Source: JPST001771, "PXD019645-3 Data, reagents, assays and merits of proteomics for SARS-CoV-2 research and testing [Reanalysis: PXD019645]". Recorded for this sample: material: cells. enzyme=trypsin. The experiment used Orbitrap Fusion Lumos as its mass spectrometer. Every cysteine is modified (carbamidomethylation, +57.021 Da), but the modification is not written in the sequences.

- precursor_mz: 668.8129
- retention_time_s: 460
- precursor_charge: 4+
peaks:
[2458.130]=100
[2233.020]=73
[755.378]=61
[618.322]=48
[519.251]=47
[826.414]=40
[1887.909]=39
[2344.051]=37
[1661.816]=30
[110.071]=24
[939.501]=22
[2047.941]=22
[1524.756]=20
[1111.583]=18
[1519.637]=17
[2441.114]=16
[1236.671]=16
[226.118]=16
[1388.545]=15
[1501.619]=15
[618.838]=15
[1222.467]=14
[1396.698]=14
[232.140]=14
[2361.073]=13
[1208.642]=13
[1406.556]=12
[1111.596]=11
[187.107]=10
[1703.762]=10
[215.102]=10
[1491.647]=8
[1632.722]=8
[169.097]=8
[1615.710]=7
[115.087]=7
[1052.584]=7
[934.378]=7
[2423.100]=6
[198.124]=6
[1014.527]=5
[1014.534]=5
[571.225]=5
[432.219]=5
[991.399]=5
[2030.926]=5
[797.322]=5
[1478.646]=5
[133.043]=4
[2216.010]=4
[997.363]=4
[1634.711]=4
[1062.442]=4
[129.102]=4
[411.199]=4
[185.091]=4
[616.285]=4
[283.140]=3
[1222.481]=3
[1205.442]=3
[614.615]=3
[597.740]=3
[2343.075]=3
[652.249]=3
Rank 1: VDPQGQCPEHGACPSLLAHVSAEGR
Est. probability: 99%
Mods: only the fixed ones; Calculated monoisotopic mass: 2671.2231 Da; Mass error: -0.2 ppm; Explained intensity: 77%; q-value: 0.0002; Stretches of unproven order: V1-D2, G5-Q6, P8-E9, G11-A12, P14-S15, A22-E23, G24-R25
Labelled peaks:
- immonium H, 110.071
- immonium C(cam), 133.043
- internal PS, 185.091
- a2, 187.107
- internal PQ-CO, 198.124
- b2, 215.102
- internal PQ, 226.118
- y2, 232.140
- internal PQG, 283.140
- internal PQGQ, 411.199
- y4, 432.219
- y5, 519.251
- internal PQGQC, 571.225
- y6, 618.322
- y12 2+, 618.838
- internal PEHGAC, 652.249
- y7, 755.378
- y8, 826.414
- y9, 939.501
- y10, 1052.584
- y12, 1236.671
- y13, 1396.698
- y15, 1524.756
- y16, 1661.816
- y18, 1887.909
- y19-NH3, 2030.926
- y19, 2047.941
- y21-NH3, 2216.010
- y21, 2233.020
- y22-H2O, 2343.075
- y22-NH3, 2344.051
- y22, 2361.073
- b23-H2O, 2423.100
- b23, 2441.114
- y23, 2458.130